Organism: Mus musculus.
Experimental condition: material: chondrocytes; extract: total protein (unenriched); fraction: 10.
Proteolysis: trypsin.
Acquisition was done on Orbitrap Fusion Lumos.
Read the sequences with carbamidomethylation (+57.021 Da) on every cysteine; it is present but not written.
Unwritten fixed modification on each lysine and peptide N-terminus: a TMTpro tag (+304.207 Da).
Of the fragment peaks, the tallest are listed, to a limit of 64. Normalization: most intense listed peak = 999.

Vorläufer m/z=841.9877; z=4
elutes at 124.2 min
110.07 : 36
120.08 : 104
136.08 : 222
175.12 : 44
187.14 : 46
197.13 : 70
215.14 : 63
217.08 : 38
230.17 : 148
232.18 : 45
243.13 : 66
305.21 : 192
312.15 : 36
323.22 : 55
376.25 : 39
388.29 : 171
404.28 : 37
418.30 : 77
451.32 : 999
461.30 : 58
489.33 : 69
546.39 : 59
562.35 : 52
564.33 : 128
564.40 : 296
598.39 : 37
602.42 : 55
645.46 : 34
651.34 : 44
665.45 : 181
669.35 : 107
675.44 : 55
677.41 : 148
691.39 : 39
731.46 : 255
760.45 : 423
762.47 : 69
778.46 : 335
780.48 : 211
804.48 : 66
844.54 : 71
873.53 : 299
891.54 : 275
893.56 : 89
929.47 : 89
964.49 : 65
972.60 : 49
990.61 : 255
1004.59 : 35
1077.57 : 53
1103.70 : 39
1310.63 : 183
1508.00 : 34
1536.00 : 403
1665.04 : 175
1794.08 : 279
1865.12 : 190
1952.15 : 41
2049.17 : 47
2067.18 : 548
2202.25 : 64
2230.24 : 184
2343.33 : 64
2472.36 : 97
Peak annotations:
ion	m/z
y1 +K	451.32
y2 +I	564.40
y3 +T	665.45
y4 +D	780.48
y5 +L	893.56
b3 +GTT	564.33
b4 +I	677.41
b5 +T	778.46
b6 +L	891.54
b7 +V	990.61
b8 +L	1103.70
b9 +K	1536.00
b10 +E	1665.04
b11 +E	1794.08
b12 +A	1865.12
b13 +S	1952.15
b14 +D	2067.18
b15 +Y	2230.24
b16 +L	2343.33
b17 +E	2472.36
y2-H2O	546.39
y4-H2O	762.47
y6-H2O	1004.59
b5-H2O	760.45
b6-H2O	873.53
b7-H2O	972.60
b14-H2O	2049.17
a9	1508.00
a15	2202.25
internal-TI-CO	187.14
internal-TI-H2O	197.13
internal-TI	215.14
internal-DT	217.08
internal-LE	243.13
internal-KE	562.35
internal-VLK	645.46
internal-LKE	675.44
internal-KEE	691.39
internal-LKEE	804.48
imm(Y)	136.08
cleaved tag	305.21
Potential peptides:
1. GTTITLVLKEEASDYLELDTIK (secure)
Modifications: only the fixed ones | Formula: C133[13C]21H257N27[15N]6O48 | Precursor mass error: +0.2 ppm | Share of listed intensity explained: 79% | Bond coverage: 19 of 21 | Source protein: Endoplasmin (Hsp90b1, P08113) | Protein positions: 244-265 | Taxon: Mus musculus | Order taken from the database: G1-T3
Probably co-isolated: ALLELQLEPEELYQTFQR, 3+, precursor 842.13. Ions: y1 175.12, b2 489.33, b3 602.42, b4 731.46, b5 844.54, y10 1310.63